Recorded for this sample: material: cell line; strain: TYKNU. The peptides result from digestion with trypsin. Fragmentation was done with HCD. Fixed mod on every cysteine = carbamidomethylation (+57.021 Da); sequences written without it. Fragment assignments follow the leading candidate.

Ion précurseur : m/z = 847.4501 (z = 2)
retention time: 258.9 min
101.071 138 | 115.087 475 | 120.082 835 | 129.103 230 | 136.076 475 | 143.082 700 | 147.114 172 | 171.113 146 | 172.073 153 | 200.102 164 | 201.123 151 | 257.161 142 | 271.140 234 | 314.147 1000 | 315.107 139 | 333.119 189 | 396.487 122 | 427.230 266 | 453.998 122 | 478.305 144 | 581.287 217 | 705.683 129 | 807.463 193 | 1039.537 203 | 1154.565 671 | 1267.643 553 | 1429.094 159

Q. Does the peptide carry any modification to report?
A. Yes, namely carbamylation on the N-terminus.

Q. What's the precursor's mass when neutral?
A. Computed: 1692.886 Da. Method: (m/z − 1.00728) × 2.

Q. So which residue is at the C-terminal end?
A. K, lysine.

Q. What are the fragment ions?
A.
- 115.087: a1
- 120.082: imm. F
- 129.103: y1-H2O
- 143.082: b1
- 147.114: y1
- 172.073: internal GN
- 200.102: b2
- 314.147: b3
- 427.230: b4
- 478.305: y4
- 807.463: y7
- 1039.537: y9
- 1154.565: y10
- 1267.643: y11

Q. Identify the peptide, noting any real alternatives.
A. (carb)-VGNIIDTMITDAFLK [0.99]

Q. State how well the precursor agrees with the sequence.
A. By calculation the m/z is 847.4451, which means an error of +5.9 ppm.

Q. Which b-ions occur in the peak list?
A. b1, b2, b3 and b4.

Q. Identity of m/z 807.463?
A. m/z 807.463, ion y7, the last 7 residues (ITDAFLK), charge 1+.